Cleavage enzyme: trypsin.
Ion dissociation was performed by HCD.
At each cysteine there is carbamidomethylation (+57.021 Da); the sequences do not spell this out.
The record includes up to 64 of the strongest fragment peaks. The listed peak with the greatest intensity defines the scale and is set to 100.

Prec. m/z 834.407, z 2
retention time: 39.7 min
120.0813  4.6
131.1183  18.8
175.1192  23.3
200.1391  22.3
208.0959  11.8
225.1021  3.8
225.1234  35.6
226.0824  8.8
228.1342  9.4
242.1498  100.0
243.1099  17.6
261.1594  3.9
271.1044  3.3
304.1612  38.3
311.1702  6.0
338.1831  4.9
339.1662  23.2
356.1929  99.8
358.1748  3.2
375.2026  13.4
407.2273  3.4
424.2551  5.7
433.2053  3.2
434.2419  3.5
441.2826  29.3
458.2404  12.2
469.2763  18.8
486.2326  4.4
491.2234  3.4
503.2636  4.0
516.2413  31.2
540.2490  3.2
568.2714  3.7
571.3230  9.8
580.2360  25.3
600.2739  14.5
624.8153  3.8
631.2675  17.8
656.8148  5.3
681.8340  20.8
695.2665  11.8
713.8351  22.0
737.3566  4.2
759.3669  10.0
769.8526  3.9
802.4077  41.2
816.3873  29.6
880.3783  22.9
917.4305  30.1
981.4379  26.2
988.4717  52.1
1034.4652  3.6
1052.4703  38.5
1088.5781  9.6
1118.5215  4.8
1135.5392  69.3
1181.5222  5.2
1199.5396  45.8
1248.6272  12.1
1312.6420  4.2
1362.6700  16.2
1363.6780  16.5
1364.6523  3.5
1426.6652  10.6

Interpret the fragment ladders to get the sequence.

The precursor m/z of 834.407 at charge 2+ translates to a neutral mass of 1666.799 Da.

y series, C-terminal residue first, counted from water plus a proton (19.018):
y1 175.1192: +156.1014 = R
y2 304.1612: +129.0420 = E
y3 433.2053: +129.0441 = E
y4 580.2360: +147.0307 = M(+15.99)
y5 695.2665: +115.0305 = D
y7 880.3783: +185.1118 = a gap consistent with G + K
y8 981.4379: +101.0596 = T
y9 1052.4703: +71.0324 = A
y10 1199.5396: +147.0693 = F
y12 1426.6652: +227.1256 = a gap consistent with A + R, or L/I + N, or Q + V
Difference between MH+ and the last y ion: 241.14 = a gap consistent with L/I + Q

b series (read from the N-terminus; start 1.007, a proton):
b2 242.1498: +241.1425 = a gap consistent with L/I + Q
b3 356.1929: +114.0431 = N
b4 469.2763: +113.0834 = L/I
b(n) 1088.5781: +619.3018 = an unresolved gap
b(n) 1364.6523: +276.0742 = a gap consistent with E + M(+15.99)
Mass difference, last b ion to MH+ minus H2O: 285.14 = a gap consistent with E + R, or V + W

Putting the steps together: {241.1425}NLFAT{185.1118}DM[+15.9949]EER. This is not a full sequence. Mass does not tell L from I, so L stands for either.

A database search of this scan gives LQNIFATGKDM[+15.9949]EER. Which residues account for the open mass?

LQ weighs 241.143, for the gap of 241.1425.
GK weighs 185.116, for the gap of 185.1118.
Whole peptide: calculated 1666.798 Da, measured 1666.799.

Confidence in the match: secure
Fragment assignments:
- 120.0813: immonium F
- 175.1192: y1
- 200.1391: internal NI-CO
- 225.1234: b2-NH3
- 228.1342: internal NI
- 242.1498: b2
- 243.1099: internal QN
- 261.1594: internal IF
- 304.1612: y2
- 338.1831: b3-H2O
- 339.1662: b3-NH3
- 356.1929: b3
- 375.2026: internal NIF
- 433.2053: y3
- 441.2826: a4
- 469.2763: b4
- 491.2234: y8²⁺
- 503.2636: internal QNIF
- 516.2413: y4-CH4SO
- 568.2714: y10-CH4SO²⁺
- 580.2360: y4
- 600.2739: y10²⁺
- 624.8153: y11-CH4SO²⁺
- 631.2675: y5-CH4SO
- 656.8148: y11²⁺
- 681.8340: y12-CH4SO²⁺
- 695.2665: y5
- 713.8351: y12²⁺
- 759.3669: y6-CH4SO
- 802.4077: precursor-CH4SO²⁺
- 816.3873: y7-CH4SO
- 880.3783: y7
- 917.4305: y8-CH4SO
- 981.4379: y8
- 988.4717: y9-CH4SO
- 1034.4652: y9-H2O
- 1052.4703: y9
- 1088.5781: b10
- 1135.5392: y10-CH4SO
- 1181.5222: y10-H2O
- 1199.5396: y10
- 1248.6272: y11-CH4SO
- 1362.6700: y12-CH4SO
- 1363.6780: y12-CH4SO M+1
- 1364.6523: b12
- 1426.6652: y12